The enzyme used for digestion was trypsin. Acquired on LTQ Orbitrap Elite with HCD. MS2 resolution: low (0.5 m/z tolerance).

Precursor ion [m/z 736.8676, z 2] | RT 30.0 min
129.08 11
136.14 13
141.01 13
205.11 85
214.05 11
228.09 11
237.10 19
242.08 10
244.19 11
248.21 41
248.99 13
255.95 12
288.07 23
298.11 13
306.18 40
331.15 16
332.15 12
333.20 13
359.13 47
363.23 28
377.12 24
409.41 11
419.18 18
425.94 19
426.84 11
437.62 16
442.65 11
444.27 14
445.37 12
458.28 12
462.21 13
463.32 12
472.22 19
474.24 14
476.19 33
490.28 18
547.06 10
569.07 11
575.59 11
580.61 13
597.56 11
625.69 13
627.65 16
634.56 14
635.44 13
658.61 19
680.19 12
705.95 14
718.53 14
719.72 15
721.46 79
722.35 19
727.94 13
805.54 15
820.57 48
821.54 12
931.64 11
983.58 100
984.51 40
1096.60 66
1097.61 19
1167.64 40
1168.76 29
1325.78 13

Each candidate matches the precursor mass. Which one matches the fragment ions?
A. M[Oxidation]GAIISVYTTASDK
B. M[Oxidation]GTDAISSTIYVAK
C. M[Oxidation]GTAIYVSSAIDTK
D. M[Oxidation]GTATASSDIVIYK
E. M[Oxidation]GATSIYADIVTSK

The peptide is M[Oxidation]GTAIYVSSAIDTK (C). Matches (b and y ions) = 4 for A, 5 for B, 15 for C, 9 for D and 6 for E.

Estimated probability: 99%
Fragment matches: 129.08 (y1-H2O), 136.14 (imm. Y), 205.11 (b2), 248.21 (y2), 288.07 (b3-H2O), 306.18 (b3), 359.13 (b4-H2O), 363.23 (y3), 377.12 (b4), 458.28 (y4-H2O), 462.21 (a5), 472.22 (b5-H2O), 476.19 (y4), 490.28 (b5), 721.46 (y7), 722.35 (y7 isotope), 727.94 (p-H2O^2+), 820.57 (y8), 821.54 (y8 isotope), 983.58 (y9), 984.51 (y9 isotope), 1096.60 (y10), 1097.61 (y10 isotope), 1167.64 (y11), 1168.76 (y11 isotope), 1325.78 (y13)